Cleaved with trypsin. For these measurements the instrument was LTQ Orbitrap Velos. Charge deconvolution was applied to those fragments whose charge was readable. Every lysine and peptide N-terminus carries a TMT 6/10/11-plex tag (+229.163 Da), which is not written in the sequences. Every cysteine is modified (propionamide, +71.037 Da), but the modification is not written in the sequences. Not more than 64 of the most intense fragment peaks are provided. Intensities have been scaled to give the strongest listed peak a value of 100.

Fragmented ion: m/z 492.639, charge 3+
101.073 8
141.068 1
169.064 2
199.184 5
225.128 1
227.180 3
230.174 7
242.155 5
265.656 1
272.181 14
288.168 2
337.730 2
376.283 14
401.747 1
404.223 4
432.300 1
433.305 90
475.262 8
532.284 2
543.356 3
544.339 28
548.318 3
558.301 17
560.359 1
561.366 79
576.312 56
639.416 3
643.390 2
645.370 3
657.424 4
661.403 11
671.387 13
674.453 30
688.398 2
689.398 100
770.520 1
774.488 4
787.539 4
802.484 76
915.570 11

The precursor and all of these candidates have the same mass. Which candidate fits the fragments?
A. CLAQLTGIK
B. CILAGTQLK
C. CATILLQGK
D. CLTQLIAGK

Best fit: C
Matched fragment ions of the b and y series: 2 for A, 2 for B, 12 for C and 3 for D.

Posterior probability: 0.99
Marked peaks: y1 (376.283), y2 (433.305), y3 (561.366), y4 (674.453), y4^2 (337.730), y5 (787.539), b1 (404.223), b2 (475.262), b3 (576.312), b4 (689.398), b5 (802.484), b6 (915.570), y3-18 (543.356), y3-17 (544.339), y4-17 (657.424), b3-18 (558.301), b4-18 (671.387), a3 (548.318), a4 (661.403), a5 (774.488), IL-28 internal (199.184), IL internal (227.180), LQ internal (242.155), Q immonium (101.073), intact tag (230.174)